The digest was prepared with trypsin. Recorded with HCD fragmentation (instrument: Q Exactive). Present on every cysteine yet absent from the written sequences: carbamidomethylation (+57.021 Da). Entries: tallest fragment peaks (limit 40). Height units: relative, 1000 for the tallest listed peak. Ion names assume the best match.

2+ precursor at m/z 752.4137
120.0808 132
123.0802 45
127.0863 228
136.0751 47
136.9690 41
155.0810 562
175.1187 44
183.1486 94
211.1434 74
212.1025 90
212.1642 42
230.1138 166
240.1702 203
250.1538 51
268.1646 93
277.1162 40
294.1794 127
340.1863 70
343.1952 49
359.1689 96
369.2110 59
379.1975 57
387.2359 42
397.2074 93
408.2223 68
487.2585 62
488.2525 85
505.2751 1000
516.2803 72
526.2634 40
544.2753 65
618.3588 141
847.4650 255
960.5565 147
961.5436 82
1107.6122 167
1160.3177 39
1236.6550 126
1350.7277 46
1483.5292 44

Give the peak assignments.
294.1794  y2
408.2223  y3
505.2751  y4
618.3588  y5
847.4650  y7
960.5565  y8
1107.6122  y9
1236.6550  y10
155.0810  b2
268.1646  b3
397.2074  b4
544.2753  b5
488.2525  y4-NH3
250.1538  b3-H2O
379.1975  b4-H2O
526.2634  b5-H2O
127.0863  a2
240.1702  a3
369.2110  a4
516.2803  a5
183.1486  int(PI-CO)
211.1434  int(PI)
212.1025  int(PN)
230.1138  int(TQ)
277.1162  int(EF)
340.1863  int(PIE)
343.1952  int(ITQ)
359.1689  int(PNF)
120.0808  imm. F

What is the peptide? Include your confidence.
GPIEFITQIPNFK, 99%

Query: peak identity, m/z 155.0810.
The peak at m/z 155.0810 is assigned to b2, which represents the first 2 residues (GP), charge 1+.

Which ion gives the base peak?
At m/z 505.2751 the ion is y4, which denotes the last 4 residues (PNFK), charge 1+.

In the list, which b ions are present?
b2, b3, b4 and b5.

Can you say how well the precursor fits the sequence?
The calculated m/z is 752.4139, so the error is -0.3 ppm.